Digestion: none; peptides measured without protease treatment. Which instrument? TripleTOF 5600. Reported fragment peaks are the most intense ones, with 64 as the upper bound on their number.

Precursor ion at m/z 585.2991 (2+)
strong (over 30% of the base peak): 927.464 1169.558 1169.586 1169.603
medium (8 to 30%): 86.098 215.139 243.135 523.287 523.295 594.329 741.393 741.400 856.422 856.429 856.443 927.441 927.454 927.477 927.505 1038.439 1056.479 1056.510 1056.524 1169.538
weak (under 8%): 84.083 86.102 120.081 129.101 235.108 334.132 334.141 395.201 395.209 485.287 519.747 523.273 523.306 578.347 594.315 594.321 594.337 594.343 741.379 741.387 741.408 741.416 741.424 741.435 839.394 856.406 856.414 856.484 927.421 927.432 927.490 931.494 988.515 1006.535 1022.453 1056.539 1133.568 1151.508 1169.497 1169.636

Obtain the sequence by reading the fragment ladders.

Precursor m/z 585.2991 at 2+ works out to 1168.584 Da neutral mass.

y ions: C-terminus first, starting mass water plus a proton (19.018):
y ion 395.201: +376.183 = an open gap
y ion 523.295: +128.094 = K
y ion 594.337: +71.042 = A
y ion 741.408: +147.071 = F
y ion 856.429: +115.021 = D
y ion 927.464: +71.035 = A
y ion 1056.510: +129.046 = E
Subtract the last y ion from the whole peptide (MH+): 113.08 = L/I

b series, N-terminal residue first, counted from a proton (1.007):
b2 243.135: +242.128 = a gap that fits E + L/I, or K + N (order open)
b ion 931.494: +688.359 = an open gap
b ion 988.515: +57.021 = G
Remaining mass between the last b ion and MH+ - H2O: 163.07 = Y

Joining the ladders at b 931.494 and y 395.201: 156.10 = R

The matching sequence is LEADFAKRGY, which has a calculated mass of 1168.588 Da. Telling L from I takes more than these masses.

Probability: 99%
Fragment assignments: imm L/I at 86.098, imm F at 120.081, a2 at 215.139, b2 at 243.135, int ADF at 334.141, y3 at 395.201, y9-H2O 2+ at 519.747, y4 at 523.295, y5 at 594.337, y6 at 741.408, y7-NH3 at 839.394, y7 at 856.429, y8 at 927.464, b8 at 931.494, b9 at 988.515, y9 at 1056.510, p at 1169.586